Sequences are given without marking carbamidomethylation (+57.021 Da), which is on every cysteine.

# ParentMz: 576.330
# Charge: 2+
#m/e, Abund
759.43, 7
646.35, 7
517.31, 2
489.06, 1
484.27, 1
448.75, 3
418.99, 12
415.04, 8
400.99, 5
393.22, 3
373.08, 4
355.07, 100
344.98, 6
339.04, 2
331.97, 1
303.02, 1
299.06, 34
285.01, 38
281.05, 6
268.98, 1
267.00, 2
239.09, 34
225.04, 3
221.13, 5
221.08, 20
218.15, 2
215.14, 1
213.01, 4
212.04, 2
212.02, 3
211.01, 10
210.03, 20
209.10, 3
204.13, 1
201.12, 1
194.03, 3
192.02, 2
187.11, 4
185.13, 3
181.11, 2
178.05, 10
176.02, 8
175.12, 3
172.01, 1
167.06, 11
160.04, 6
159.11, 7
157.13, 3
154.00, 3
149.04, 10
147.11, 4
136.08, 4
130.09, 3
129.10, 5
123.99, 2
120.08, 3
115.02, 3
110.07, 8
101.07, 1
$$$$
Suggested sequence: ALAHIEQLTR
Posterior probability: 90%
Molecular formula: C50H86N16O15
Monoisotopic mass: 1150.6459 Da
Share of listed intensity explained: 9%
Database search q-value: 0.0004
Measured neutral mass: 1150.645 Da
Order not fixed by the main ion series: A1-L2, Q7-T9
What each peak is: 110.07 imm. H; 759.43 y6; 646.35 y5; 157.13 a2; 393.22 b4; 448.75 y7^2; 175.12 y1; 185.13 b2; 517.31 y4; 484.27 y8^2; 101.07 imm. Q

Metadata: Cleaved with trypsin. The mass spectrometer was Orbitrap Fusion. Charge deconvolution was applied to those fragments whose charge was readable.